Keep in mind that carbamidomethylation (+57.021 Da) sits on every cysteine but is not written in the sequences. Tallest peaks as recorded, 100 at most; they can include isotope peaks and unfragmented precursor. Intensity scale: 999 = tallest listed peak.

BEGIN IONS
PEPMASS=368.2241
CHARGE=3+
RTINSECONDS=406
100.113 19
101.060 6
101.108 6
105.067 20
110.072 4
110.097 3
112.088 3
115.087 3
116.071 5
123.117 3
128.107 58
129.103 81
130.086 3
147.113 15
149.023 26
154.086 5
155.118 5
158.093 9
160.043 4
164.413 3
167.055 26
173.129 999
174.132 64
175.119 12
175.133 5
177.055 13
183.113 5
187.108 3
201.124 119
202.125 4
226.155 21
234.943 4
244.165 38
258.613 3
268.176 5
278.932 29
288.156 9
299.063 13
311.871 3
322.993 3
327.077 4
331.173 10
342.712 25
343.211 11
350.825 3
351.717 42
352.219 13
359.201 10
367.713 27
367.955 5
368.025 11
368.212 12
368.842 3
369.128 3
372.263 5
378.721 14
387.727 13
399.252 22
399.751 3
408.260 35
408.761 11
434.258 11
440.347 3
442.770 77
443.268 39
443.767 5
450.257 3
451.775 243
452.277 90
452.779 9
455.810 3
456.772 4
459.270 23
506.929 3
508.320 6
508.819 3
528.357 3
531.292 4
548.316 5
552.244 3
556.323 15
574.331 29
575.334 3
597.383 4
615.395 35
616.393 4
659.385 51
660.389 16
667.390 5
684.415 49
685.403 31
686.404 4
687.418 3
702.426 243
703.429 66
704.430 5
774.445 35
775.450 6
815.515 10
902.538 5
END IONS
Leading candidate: SISLSSRKPK [very high]
Calculated monoisotopic mass: 1101.6506 Da
Precursor mass error: -0.1 ppm
Intensity explained: 81%
Cleavages seen: 9 of 9
Protein match: Fibrous sheath-interacting protein 2 (FSIP2, Q5CZC0)
Species: Homo sapiens
Precursor neutral mass: 1101.650 Da
Ions assigned: a2 = 173.129, y6 = 702.426, y8++ = 451.775, b2 = 201.124, y8++ isotope = 452.277, y1-H2O = 129.103, y8-H2O++ = 442.770, y6 isotope = 703.429, a2 isotope = 174.132, y6-H2O = 684.415, y6++ = 351.717, y8-H2O++ isotope = 443.268, y2 = 244.165, y7++ = 408.260, y5 = 615.395, y6-NH3 = 685.403, y6-H2O++ = 342.712, internal SSRK = 459.270, y7-H2O++ = 399.252, y2-H2O = 226.155, y1 = 147.113, y6++ isotope = 352.219, y7++ isotope = 408.761, y6-H2O++ isotope = 343.211, internal SSR = 331.173, y7 = 815.515, b3 = 288.156, y8++ 2nd isotope = 452.779, immonium K = 101.108, y9++ = 508.320, y3 = 372.263, b2-H2O = 183.113, y8-H2O++ 2nd isotope = 443.767, y8 = 902.538, y6 2nd isotope = 704.430, y6-NH3 isotope = 686.404, y5 isotope = 616.393, b2 isotope = 202.125, y5-H2O = 597.383, y1-NH3 = 130.086, y7-H2O++ isotope = 399.751, y4 = 528.357, immonium R-NH3 = 112.088, y9++ isotope = 508.819

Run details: The biological material was derived from Homo sapiens. The sample: material: ejaculated spermatozoa. Digestion enzyme: trypsin. Fragmented by HCD.